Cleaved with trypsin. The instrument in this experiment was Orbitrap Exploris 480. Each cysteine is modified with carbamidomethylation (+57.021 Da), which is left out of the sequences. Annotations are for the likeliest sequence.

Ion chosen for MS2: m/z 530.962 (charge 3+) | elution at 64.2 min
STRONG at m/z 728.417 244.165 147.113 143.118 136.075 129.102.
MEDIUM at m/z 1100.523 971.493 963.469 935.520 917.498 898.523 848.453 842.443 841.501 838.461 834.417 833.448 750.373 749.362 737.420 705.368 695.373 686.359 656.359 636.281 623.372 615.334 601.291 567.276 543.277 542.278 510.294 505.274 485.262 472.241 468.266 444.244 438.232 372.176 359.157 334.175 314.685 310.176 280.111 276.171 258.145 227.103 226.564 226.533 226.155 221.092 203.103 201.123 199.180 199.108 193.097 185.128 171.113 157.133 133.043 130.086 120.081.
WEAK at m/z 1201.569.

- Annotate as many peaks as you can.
  147.113 y1 +K, 310.176 y2 +Y, 510.294 y4 +SL, 623.372 y5 +I, 737.420 y6 +N, 838.461 y7 +T, 935.520 y8 +P, 468.266 y8 2+, 185.128 b2 +AL, 543.277 b5 +KDD, 656.359 b6 +I, 129.102 y1-H2O, 130.086 y1-NH3, 695.373 y12-NH3 2+, 157.133 a2, 359.157 int. KDD, 472.241 int. LKDD, 136.075 immonium Y

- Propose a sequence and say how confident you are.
  ALKDDIPTNISLYK
Match probability: 99%
Likely interfering peptide: YGLIEEIPK/2 at m/z 531.30, with 221.092 b2, 244.165 y2, 334.175 b3, 615.334 y5, 728.417 y6, 841.501 y7, 898.523 y8